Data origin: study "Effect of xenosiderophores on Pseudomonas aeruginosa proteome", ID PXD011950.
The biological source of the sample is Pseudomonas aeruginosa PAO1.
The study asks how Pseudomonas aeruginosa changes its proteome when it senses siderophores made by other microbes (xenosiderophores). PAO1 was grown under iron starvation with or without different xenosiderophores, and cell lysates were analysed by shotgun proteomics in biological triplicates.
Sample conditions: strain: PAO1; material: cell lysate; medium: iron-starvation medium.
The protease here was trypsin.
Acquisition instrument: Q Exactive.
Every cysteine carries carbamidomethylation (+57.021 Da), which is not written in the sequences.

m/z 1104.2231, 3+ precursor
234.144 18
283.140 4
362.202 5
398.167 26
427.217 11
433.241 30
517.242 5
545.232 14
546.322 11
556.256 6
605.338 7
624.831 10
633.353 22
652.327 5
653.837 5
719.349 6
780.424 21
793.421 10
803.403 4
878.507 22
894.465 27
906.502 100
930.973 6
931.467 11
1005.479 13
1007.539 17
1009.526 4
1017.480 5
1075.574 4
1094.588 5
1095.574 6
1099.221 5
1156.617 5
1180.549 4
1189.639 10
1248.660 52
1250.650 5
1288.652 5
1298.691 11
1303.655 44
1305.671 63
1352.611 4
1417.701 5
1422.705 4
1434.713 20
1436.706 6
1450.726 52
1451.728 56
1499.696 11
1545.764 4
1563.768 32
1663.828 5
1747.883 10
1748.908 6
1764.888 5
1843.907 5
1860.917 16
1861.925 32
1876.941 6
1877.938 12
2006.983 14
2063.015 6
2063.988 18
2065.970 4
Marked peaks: 234.144 -> y2+, 362.202 -> y3+, 433.241 -> y4+, 546.322 -> y5+, 633.353 -> y6+, 780.424 -> y7+, 894.465 -> y8+, 1007.539 -> y9+, 1094.588 -> y10+, 1248.660 -> y12+, 624.831 -> y12++, 1305.671 -> y13+, 1434.713 -> y14+, 1563.768 -> y15+, 1860.917 -> y18+, 930.973 -> y18++, 605.338 -> b5+, 793.421 -> b7+, 906.502 -> b8+, 1303.655 -> b12+, 652.327 -> b12++, 1450.726 -> b13+, 1747.883 -> b16+, 1876.941 -> b17+, 2063.015 -> b19+, 1288.652 -> y13-NH3+, 1417.701 -> y14-NH3+, 1545.764 -> y15-H2O+, 1843.907 -> y18-NH3+, 1451.728 -> y28-H2O++, 878.507 -> a8+, 283.140 -> PAN internal, 398.167 -> PAND internal, 427.217 -> PTVE internal, 545.232 -> PANDF internal, 556.256 -> PTVEE internal, 931.467 -> y18++ isotope, 1861.925 -> y18+ isotope, 1877.938 -> b17+ isotope
Peptide: SRFTLSTLPANDFPTVEEGPGSLNFSIAQSK
P(correct): 0.99
Mods: none | Elemental formula: C147H228N38O49 | Precursor error: -1.3 ppm | Intensity explained: 82% | Species: Pseudomonas aeruginosa | Residues the ladder does not order: S1-L5, S6-T7, P9-D12, P14-V16, P20-G21, S30-K31